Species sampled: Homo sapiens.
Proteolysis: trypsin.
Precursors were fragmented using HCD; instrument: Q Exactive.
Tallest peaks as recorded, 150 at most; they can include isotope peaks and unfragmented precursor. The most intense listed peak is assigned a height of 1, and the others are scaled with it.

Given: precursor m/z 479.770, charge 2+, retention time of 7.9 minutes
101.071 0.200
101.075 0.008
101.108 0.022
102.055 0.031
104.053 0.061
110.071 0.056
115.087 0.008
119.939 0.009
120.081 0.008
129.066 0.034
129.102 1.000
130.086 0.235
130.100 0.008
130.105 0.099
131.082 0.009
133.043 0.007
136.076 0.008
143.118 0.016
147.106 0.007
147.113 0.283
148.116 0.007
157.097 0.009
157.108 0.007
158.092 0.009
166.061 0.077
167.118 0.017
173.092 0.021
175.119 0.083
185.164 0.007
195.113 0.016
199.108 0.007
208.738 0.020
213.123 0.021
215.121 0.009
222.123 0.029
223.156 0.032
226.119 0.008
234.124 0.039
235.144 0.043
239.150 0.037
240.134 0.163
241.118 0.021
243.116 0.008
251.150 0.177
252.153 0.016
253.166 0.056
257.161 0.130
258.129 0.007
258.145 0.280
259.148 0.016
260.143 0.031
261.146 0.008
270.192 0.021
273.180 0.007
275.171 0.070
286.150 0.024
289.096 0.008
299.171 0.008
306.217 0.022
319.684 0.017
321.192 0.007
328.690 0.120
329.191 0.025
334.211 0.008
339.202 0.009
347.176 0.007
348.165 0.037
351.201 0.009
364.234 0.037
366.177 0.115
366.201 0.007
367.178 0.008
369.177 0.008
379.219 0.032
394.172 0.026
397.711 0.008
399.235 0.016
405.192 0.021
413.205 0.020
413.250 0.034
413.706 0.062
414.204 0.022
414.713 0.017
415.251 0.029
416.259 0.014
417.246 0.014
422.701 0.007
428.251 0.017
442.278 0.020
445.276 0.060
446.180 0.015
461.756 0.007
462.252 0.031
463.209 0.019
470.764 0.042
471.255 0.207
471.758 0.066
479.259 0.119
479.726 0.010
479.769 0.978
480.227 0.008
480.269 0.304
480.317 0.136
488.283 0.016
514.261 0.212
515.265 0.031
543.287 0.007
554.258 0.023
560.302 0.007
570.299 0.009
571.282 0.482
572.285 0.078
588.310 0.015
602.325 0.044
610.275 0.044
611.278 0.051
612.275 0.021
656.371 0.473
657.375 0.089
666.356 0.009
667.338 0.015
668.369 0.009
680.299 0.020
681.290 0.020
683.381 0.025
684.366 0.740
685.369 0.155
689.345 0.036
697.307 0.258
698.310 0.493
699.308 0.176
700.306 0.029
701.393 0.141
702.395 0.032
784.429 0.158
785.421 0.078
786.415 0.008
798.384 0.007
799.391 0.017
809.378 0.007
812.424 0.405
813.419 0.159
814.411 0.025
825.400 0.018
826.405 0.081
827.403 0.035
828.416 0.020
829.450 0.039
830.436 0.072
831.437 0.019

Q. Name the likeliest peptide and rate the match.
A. LREDGIQK, 0.99

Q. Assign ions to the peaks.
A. [(129.102, "y1-H2O"), (479.769, "precursor²⁺"), (684.366, "b6"), (571.282, "b5"), (656.371, "a6"), (812.424, "b7"), (480.269, "precursor²⁺ M+1"), (147.113, "y1"), (258.145, "y2-NH3"), (130.086, "y1-NH3"), (514.261, "b4"), (471.255, "precursor-NH3²⁺"), (101.071, "imm(Q)"), (784.429, "a7"), (685.369, "b6 M+1"), (257.161, "y2-H2O"), (130.105, "y1-H2O M+1"), (657.375, "a6 M+1"), (572.285, "b5 M+1"), (275.171, "y2"), (471.758, "precursor-NH3²⁺ M+1"), (445.276, "y4"), (253.166, "b2-NH3"), (470.764, "precursor-H2O²⁺"), (689.345, "y6"), (515.265, "b4 M+1"), (102.055, "imm(E)"), (554.258, "b5-NH3"), (101.108, "imm(K)"), (270.192, "b2"), (428.251, "y4-NH3"), (259.148, "y2-NH3 M+1"), (399.235, "b3"), (667.338, "b6-NH3"), (666.356, "b6-H2O"), (299.171, "int(GIQ)"), (397.711, "b7-H2O²⁺"), (560.302, "y5"), (148.116, "y1 M+1"), (543.287, "a5")]

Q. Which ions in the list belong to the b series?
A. b2, b3, b4, b5, b6 and b7.